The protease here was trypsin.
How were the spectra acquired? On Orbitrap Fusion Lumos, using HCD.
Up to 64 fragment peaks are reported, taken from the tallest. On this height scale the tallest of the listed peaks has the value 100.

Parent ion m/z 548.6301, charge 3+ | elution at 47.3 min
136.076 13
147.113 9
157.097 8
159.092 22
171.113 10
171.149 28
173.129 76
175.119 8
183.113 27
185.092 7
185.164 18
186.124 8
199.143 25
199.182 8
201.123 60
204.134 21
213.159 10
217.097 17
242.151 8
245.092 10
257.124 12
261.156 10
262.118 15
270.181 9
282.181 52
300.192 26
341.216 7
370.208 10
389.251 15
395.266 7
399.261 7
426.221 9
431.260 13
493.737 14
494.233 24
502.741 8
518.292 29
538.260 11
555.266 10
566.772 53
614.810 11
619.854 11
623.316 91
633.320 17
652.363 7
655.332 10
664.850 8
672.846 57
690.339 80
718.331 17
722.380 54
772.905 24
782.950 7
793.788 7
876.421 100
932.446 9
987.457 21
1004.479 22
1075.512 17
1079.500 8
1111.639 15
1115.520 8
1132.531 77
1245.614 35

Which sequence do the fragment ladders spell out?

Precursor record: m/z 548.6301 | charge 3+ | neutral mass 1642.868 Da.

Reading the y ions from the C-terminus, with water plus a proton (19.018) as the start:
y1 147.113: +128.095 = K
y2 204.134: +57.021 = G
y4 389.251: +185.117 = a gap that fits G + K (order open)
y5 518.292: +129.041 = E
y6 633.320: +115.028 = D
y7 690.339: +57.019 = G
y8 876.421: +186.082 = W
y9 1004.479: +128.058 = Q
y10 1075.512: +71.033 = A
y11 1132.531: +57.019 = G
y12 1245.614: +113.083 = L/I
MH+ - last y ion: 398.26 = unidentified residues

Reading from the N-terminal end, the b series starts at a proton (1.007):
b2 201.123: +200.116 = a gap that fits L/I + S, or T + V (order open)
b3 300.192: +99.069 = V
b4 399.261: +99.069 = V

Putting the steps together: [200.116 Da]VVLGAQWGDE[185.117 Da]GK. This is not a full sequence. Each L may be isoleucine.

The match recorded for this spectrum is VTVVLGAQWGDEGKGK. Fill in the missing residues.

200.116 = VT (calculated 200.116)
185.117 = GK (calculated 185.116)
Calculated mass 1642.868 Da; observed 1642.868 Da.

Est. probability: 0.99
Peak annotations: 147.11 (y1) | 159.09 (immonium W) | 171.11 (internal LG) | 171.15 (internal VV-CO) | 173.13 (a2) | 183.11 (b2-H2O) | 185.16 (internal VL-CO) | 186.12 (y2-H2O) | 199.14 (internal VV) | 201.12 (b2) | 204.13 (y2) | 213.16 (internal VL) | 242.15 (internal LGA) | 257.12 (internal GAQ) | 270.18 (internal VLG) | 282.18 (b3-H2O) | 300.19 (b3) | 341.22 (internal VLGA) | 370.21 (internal LGAQ) | 389.25 (y4) | 399.26 (b4) | 493.74 (y9-H2O++) | 494.23 (y9-NH3++) | 502.74 (y9++) | 518.29 (y5) | 538.26 (y10++) | 566.77 (y11++) | 623.32 (y12++) | 633.32 (y6) | 672.85 (y13++) | 690.34 (y7) | 722.38 (y14++) | 772.91 (y15++) | 876.42 (y8) | 987.46 (y9-NH3) | 1004.48 (y9) | 1075.51 (y10) | 1115.52 (y11-NH3) | 1132.53 (y11) | 1245.61 (y12)